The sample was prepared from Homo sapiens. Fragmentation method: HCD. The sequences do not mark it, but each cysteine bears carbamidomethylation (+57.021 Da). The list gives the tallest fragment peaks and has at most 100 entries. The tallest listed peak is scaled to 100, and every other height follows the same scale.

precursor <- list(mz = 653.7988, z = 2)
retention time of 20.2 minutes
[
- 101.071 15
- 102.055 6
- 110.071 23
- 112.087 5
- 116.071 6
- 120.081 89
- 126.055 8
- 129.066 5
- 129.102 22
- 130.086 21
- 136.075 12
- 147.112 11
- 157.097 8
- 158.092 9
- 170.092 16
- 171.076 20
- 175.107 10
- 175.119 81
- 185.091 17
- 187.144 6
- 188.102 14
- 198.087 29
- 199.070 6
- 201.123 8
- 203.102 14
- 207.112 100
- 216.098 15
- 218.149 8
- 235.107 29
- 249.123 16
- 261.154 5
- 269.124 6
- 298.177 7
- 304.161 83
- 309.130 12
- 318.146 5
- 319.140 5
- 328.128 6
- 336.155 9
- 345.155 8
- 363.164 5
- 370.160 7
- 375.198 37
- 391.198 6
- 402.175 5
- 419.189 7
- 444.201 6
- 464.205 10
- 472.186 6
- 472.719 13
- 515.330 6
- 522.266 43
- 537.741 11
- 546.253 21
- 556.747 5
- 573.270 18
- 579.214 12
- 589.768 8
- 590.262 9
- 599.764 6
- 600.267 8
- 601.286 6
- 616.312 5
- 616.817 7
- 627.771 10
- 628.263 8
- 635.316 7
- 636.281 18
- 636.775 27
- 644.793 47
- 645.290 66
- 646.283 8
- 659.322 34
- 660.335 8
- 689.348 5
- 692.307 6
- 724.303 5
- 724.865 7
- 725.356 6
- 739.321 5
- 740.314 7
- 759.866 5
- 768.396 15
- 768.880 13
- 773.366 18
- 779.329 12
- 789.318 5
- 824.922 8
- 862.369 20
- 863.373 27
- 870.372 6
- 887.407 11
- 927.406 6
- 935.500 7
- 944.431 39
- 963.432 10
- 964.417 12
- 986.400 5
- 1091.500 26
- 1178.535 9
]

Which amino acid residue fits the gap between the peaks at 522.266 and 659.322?
Between the peaks lies a gap of 137.056, matching histidine (H), for which the residue mass is 137.059.

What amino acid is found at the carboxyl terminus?
It is arginine (R).

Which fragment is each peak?
- y1 +R, 175.119
- y2 +E, 304.161
- y3 +A, 375.198
- y4 +F, 522.266
- y5 +H, 659.322
- y6 +N, 773.366
- y7 +N, 887.407
- y8 +G, 944.431
- y8++, 472.719
- y9 +F, 1091.500
- y9++, 546.253
- y10 +S, 1178.535
- y10++, 589.768
- b2 +QS, 216.098
- b3 +F, 363.164
- y1-NH3, 158.092
- y8-NH3, 927.406
- y8-NH3++, 464.205
- y9-NH3++, 537.741
- b2-H2O, 198.087
- b2-NH3, 199.070
- b3-H2O, 345.155
- b4-H2O, 402.175
- b9-NH3, 986.400
- a1, 101.071
- a2, 188.102
- parent-H2O++, 644.793
- parent-NH3++, 645.290
- internal SF-CO, 207.112
- internal SF, 235.107
- internal FGN, 319.140
- Imm-E, 102.055
- Imm-H, 110.071
- Imm-R-NH3, 112.087
- Imm-F, 120.081

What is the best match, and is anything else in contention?
QSFGNNHFAER [confident]